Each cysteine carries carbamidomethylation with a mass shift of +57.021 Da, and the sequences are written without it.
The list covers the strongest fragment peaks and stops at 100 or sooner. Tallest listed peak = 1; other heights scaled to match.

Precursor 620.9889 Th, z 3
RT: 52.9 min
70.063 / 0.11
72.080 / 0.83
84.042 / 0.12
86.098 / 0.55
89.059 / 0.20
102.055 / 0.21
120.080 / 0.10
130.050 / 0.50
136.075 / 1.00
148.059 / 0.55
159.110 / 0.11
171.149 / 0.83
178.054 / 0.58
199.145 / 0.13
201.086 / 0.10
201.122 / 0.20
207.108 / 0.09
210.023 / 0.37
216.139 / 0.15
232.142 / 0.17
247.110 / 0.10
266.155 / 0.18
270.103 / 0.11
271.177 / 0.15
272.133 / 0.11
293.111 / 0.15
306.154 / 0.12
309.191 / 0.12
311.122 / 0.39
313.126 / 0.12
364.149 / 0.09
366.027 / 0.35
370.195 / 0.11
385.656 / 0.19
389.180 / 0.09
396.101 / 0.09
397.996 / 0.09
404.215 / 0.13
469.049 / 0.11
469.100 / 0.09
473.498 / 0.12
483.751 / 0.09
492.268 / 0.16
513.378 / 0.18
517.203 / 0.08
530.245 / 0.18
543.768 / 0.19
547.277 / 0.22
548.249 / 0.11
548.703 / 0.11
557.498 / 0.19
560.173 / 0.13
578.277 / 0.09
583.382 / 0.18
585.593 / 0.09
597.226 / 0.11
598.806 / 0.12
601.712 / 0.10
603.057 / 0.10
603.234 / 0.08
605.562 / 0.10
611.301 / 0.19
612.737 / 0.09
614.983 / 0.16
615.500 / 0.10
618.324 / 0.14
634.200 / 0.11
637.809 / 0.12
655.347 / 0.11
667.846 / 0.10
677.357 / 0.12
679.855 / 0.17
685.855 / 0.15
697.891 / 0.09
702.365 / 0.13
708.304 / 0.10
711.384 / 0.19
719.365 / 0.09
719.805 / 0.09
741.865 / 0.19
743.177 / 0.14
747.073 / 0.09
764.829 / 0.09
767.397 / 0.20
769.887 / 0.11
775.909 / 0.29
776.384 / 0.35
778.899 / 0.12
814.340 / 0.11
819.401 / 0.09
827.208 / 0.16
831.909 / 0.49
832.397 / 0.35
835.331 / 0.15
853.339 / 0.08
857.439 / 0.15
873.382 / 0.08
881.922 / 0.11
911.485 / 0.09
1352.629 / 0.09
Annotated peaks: y1 (148.059) | y2 (311.122) | y14(2+) (831.909) | b2 (199.145) | b6 (677.357) | b13(2+) (711.384) | b14(2+) (775.909) | b15(2+) (857.439) | y1-H2O (130.050) | y2-H2O (293.111) | y13-NH3(2+) (741.865) | b14-NH3(2+) (767.397) | a2 (171.149) | precursor-H2O(3+) (614.983) | immonium P (70.063) | immonium V (72.080) | immonium L/I (86.098) | immonium E (102.055) | immonium Y (136.075)
Sequence: VVYDVTHKPPATIEYE
Confidence: 0.90
Calculated mass: 1859.9305 Da; Bond coverage: 5 of 15; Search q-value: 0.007; Organism: Haloferax mediterranei; Precursor neutral mass: 1859.945 Da; Residues whose order the peaks leave open: Y3-T6, H7-I13

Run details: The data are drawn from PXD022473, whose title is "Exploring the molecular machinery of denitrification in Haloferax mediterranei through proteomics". Sample species: Haloferax mediterranei ATCC 33500. Proteolysis was carried out with trypsin. Tandem mass spectra were obtained by CID.